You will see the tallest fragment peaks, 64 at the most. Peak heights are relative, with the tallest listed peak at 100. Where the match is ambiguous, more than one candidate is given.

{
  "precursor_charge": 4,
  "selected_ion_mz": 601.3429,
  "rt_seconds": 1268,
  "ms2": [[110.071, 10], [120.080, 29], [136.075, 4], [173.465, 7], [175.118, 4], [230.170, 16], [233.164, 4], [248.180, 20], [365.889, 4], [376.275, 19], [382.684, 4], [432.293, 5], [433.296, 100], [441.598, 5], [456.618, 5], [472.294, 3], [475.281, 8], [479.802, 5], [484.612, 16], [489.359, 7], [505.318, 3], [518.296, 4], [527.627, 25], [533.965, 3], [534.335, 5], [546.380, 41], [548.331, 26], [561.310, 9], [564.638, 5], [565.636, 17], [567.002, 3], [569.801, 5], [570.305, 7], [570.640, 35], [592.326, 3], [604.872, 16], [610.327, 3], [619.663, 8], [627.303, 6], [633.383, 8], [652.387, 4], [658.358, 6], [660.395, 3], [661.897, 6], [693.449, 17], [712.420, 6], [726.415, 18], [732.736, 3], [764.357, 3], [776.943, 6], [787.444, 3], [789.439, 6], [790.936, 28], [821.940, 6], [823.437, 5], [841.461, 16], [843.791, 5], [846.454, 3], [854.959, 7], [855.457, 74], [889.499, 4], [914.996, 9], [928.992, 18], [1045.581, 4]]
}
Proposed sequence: (tmt)-ELK(tmt)EHLGGEEEFLGK(tmt)
How sure: very strong
Mods: a TMT 6/10/11-plex tag on the N-terminus, a TMT 6/10/11-plex tag on K3 and a TMT 6/10/11-plex tag on K15
Calculated monoisotopic mass: 2401.3462 Da
Error: -1.5 ppm
Order not shown by the fragments: E1-L2, K3-E4
What each peak is: 376.28 (y1+), 433.30 (y2+), 546.38 (y3+), 693.45 (y4+), 472.29 (b2+), 479.80 (b4++), 548.33 (b5++), 365.89 (b5+++), 604.87 (b6++), 633.38 (b7++), 661.90 (b8++), 441.60 (b8+++), 726.42 (b9++), 484.61 (b9+++), 790.94 (b10++), 527.63 (b10+++), 855.46 (b11++), 570.64 (b11+++), 928.99 (b12++), 619.66 (b12+++), 846.45 (b11-H2O++), 110.07 (imm. H), 120.08 (imm. F), 230.17 (cleaved tag)

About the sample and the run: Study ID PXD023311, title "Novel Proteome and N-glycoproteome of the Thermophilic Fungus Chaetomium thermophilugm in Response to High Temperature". Sample source (organism): Thermochaetoides thermophila. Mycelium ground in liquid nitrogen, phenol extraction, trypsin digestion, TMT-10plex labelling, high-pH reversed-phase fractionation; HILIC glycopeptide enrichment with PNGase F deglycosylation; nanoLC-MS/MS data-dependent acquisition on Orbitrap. Recorded for this sample: strain: CGMCC 3.17990; material: mycelium; medium: CCM medium; time: 3 days growth; temperature: 30, 50 and 55 °C mixed in one TMT set; fraction: 11. Digestion: trypsin. Acquisition details: instrument Q Exactive Plus, fragmentation HCD.